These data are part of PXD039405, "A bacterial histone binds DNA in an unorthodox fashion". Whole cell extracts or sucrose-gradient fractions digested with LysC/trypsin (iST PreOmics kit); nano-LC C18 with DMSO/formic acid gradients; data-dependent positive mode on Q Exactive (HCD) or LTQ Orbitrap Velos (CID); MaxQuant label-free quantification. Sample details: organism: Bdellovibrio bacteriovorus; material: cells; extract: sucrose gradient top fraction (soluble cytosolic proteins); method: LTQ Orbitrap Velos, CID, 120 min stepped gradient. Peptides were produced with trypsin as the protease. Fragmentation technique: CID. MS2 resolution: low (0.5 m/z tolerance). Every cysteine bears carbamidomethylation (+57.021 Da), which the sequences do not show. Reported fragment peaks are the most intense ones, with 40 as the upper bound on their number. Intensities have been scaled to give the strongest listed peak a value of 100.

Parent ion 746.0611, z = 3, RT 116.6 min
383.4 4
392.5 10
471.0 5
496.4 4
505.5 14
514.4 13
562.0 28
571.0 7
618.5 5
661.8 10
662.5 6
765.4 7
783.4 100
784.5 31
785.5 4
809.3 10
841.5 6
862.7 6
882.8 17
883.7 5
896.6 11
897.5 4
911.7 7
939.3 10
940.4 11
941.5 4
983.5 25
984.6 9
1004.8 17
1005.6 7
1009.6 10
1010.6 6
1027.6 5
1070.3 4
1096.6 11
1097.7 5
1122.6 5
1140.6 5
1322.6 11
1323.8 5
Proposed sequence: PMSVVQAQVSILSIPEDAHSK - 99%
Modifications: none
Calculated monoisotopic mass: 2235.1569 Da
Intensity explained: 76%
Bond coverage: 9 of 20
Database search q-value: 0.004
Protein's organism: Bdellovibrio bacteriovorus
Order taken from the database: S3-V4, V5-Q8, V9-S10, P15-K21
What each peak is:
m/z 392.5: y7^2
m/z 496.4: b5-H2O
m/z 505.5: b10-H2O^2
m/z 514.4: b5 or b10^2
m/z 562.0: b11-H2O^2
m/z 571.0: b11^2
m/z 618.5: b12-H2O^2
m/z 661.8: b13-H2O^2
m/z 765.4: y7-H2O
m/z 783.4: y7
m/z 784.5: y7 isotope
m/z 841.5: b8
m/z 896.6: y8
m/z 897.5: y8 isotope
m/z 911.7: y17^2
m/z 983.5: y9
m/z 984.6: y9 isotope
m/z 1004.8: y19^2
m/z 1009.6: b10-H2O
m/z 1027.6: b10
m/z 1070.3: y20^2
m/z 1096.6: y10
m/z 1097.7: y10 isotope
m/z 1122.6: b11-H2O
m/z 1140.6: b11